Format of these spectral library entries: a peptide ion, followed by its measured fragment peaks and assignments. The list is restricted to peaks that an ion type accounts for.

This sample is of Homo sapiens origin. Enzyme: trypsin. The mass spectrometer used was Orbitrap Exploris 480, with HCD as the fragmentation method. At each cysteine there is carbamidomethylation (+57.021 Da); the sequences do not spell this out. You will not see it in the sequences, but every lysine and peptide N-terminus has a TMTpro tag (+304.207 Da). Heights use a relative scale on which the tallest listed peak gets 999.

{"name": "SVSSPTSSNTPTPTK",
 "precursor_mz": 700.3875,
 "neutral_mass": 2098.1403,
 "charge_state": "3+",
 "peaks": [[171.11,364,"int. PT-CO"],[181.10,164,"int. PT-H2O"],[199.11,252,"int. PT"],[216.10,156,"int. NT"],[305.21,379,"intact tag"],[325.21,422,"y3^2+"],[392.25,189,"b1"],[451.32,639,"y1"],[491.31,210,"b2"],[552.37,364,"y2"],[578.35,322,"b3"],[637.39,104,"a4"],[647.37,294,"b4-H2O"],[649.42,999,"y3"],[665.38,842,"b4"],[750.47,140,"y4"],[847.52,314,"y5"],[863.48,165,"b6"]]}
Probability correct: 0.99

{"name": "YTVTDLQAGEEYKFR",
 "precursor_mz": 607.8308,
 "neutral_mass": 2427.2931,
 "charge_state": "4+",
 "peaks": [[120.08,239,"immonium F"],[136.08,999,"immonium Y"],[175.12,445,"y1"],[305.21,521,"intact tag"],[468.28,318,"b1"],[569.33,716,"b2"],[616.83,254,"y7^2+"],[652.35,434,"y8^2+"],[668.39,280,"b3"],[884.47,483,"b5"]]}
Probability correct: 0.99

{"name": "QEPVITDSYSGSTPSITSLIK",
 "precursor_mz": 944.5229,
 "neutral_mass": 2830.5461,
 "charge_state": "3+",
 "peaks": [[136.08,638,"immonium Y"],[167.08,158,"int. PS-H2O"],[185.09,191,"int. PS"],[217.08,98,"int. TD"],[305.21,224,"intact tag"],[433.27,265,"b1"],[451.32,999,"y1"],[562.32,721,"b2"],[564.40,695,"y2"],[677.49,187,"y3"],[730.44,133,"a4"],[758.44,928,"b4"],[764.52,279,"y4"],[865.57,332,"y5"],[871.52,700,"b5"],[972.57,99,"b6"],[1087.60,180,"b7"],[1156.62,192,"b8-H2O"],[1162.74,299,"y8"],[1174.63,164,"b8"]]}
Probability correct: 0.99